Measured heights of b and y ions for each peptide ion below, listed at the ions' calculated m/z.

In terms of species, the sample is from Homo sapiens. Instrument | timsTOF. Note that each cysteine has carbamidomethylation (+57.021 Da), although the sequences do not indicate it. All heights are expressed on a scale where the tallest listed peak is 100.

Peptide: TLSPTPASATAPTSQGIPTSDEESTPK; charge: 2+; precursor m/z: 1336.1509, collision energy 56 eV
<peaks>
  244.166  55 "y2"
  432.245  57 "y4"
  668.361  45 "b7"
  826.430  100 "b9"
  892.389  34 "y8"
  927.478  22 "b10"
  998.515  6 "b11"
  1090.490  32 "y10"
  1581.812  18 "b17"
  1673.786  15 "y16"
</peaks>

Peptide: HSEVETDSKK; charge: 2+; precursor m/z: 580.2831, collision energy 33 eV
<peaks>
  354.141  61 "b3"
  362.240  35 "y3"
  453.209  42 "b4"
  578.314  35 "y5"
  582.252  71 "b5"
  707.357  44 "y6"
  798.326  31 "b7"
  806.425  25 "y7"
  885.358  85 "b8"
  1013.453  55 "b9"
  1022.500  100 "y9"
</peaks>

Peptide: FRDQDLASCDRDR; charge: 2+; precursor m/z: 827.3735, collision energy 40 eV
<peaks>
  290.146  40 "y2"
  419.204  45 "b3"
  446.247  47 "y3"
  662.289  100 "b5"
  879.374  30 "y7"
  1093.473  23 "b9"
  1208.500  37 "b10"
  1235.543  49 "y10"
  1364.601  9 "b11"
  1479.628  24 "b12"
</peaks>

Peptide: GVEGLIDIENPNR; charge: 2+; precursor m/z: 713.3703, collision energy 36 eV
<peaks>
  343.161  27 "b4"
  386.215  25 "y3"
  456.245  39 "b5"
  500.258  77 "y4"
  569.329  23 "b6"
  629.300  64 "y5"
  684.356  26 "b7"
  742.384  37 "y6"
  797.440  29 "b8"
  857.411  100 "y7"
  926.483  11 "b9"
  970.495  88 "y8"
  1040.526  21 "b10"
  1083.579  19 "y9"
  1140.601  21 "y10"
  1251.622  18 "b12"
  1269.643  14 "y11"
</peaks>